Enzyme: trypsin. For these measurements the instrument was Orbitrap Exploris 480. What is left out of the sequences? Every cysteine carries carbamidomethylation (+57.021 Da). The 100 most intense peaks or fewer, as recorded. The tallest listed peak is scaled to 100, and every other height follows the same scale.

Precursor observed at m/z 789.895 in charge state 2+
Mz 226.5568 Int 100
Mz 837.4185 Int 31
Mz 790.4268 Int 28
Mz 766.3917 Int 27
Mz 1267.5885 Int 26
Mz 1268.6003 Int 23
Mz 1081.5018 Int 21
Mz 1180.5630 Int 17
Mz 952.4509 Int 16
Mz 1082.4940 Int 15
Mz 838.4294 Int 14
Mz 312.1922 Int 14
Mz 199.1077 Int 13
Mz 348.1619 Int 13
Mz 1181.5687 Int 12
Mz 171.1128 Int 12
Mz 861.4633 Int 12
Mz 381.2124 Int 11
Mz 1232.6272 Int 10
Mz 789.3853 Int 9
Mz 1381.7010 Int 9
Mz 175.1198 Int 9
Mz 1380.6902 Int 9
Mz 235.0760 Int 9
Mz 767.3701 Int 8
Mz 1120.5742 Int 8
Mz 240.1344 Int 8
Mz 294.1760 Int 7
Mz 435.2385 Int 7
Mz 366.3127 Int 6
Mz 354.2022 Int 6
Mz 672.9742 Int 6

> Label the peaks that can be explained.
{"175.1198": "y1", "435.2385": "y3", "766.3917": "y6", "837.4185": "y7", "952.4509": "y8", "1081.5018": "y9", "1180.5630": "y10", "1267.5885": "y11", "1380.6902": "y12", "199.1077": "b2", "312.1922": "b3", "294.1760": "b3-H2O", "381.2124": "b4-H2O", "171.1128": "a2", "240.1344": "internal APA", "838.4294": "y7 13C", "1181.5687": "y10 13C", "1268.6003": "y11 13C", "1381.7010": "y12 13C"}

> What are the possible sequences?
TPLSVEDAPAYPYR 0.99

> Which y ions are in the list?
y1, y3, y6, y7, y8, y9, y10, y11 and y12.

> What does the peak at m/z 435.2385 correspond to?
The ion y3 gives the peak at m/z 435.2385; it corresponds to the last 3 residues (PYR), charge 1+.

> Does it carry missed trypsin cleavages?
Zero missed sites.

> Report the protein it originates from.
Beta-hexosaminidase (FOMPIDRAFT_129075, S8EE03, Fomitopsis schrenkii), residues 173 to 186.